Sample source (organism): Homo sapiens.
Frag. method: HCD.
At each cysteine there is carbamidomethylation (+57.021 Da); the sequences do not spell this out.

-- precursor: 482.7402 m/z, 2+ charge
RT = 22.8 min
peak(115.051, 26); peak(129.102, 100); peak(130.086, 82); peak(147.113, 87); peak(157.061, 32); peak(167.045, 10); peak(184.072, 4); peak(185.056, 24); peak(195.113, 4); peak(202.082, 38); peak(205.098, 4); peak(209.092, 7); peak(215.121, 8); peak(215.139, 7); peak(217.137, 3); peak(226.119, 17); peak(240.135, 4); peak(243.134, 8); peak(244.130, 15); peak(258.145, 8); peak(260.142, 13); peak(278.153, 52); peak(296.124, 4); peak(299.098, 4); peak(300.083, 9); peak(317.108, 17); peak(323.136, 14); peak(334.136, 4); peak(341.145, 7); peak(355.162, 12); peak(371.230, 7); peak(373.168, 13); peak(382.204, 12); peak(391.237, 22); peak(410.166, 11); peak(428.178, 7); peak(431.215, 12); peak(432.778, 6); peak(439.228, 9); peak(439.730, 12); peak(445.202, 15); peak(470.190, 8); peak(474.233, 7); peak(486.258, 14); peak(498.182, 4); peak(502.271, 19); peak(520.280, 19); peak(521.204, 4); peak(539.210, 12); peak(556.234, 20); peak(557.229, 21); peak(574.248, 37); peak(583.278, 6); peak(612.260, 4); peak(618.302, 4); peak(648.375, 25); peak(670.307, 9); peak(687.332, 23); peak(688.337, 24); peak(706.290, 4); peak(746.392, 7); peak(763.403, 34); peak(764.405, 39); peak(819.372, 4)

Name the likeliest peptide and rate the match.
SNDKEIMK - 99%

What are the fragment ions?
y1 +K at 147.113, y2 +M at 278.153, y3 +I at 391.237, y4 +E at 520.280, y5 +K at 648.375, y6 +D at 763.403, y6++ at 382.204, y7++ +N at 439.228, b2 +SN at 202.082, b3 +D at 317.108, b4 +K at 445.202, b5 +E at 574.248, b6 +I at 687.332, y1-H2O at 129.102, y1-NH3 at 130.086, y2-H2O at 260.142, y4-H2O at 502.271, b2-H2O at 184.072, b2-NH3 at 185.056, b3-H2O at 299.098, b3-NH3 at 300.083, b4-NH3 at 428.178, b5-H2O at 556.234, b6-NH3 at 670.307, precursor-NH3++ at 474.233, internal EI-CO at 215.139, internal KE-H2O at 240.135, internal EI at 243.134, internal DK at 244.130, internal KE at 258.145, internal KEI at 371.230, internal DKEI at 486.258

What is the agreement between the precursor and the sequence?
The mass error is -3.8 ppm, as the calculated m/z is 482.7420.

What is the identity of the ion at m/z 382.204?
For m/z 382.204, the assignment is y6++: the last 6 residues (DKEIMK), charge 2+.

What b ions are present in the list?
b2, b3, b4, b5 and b6.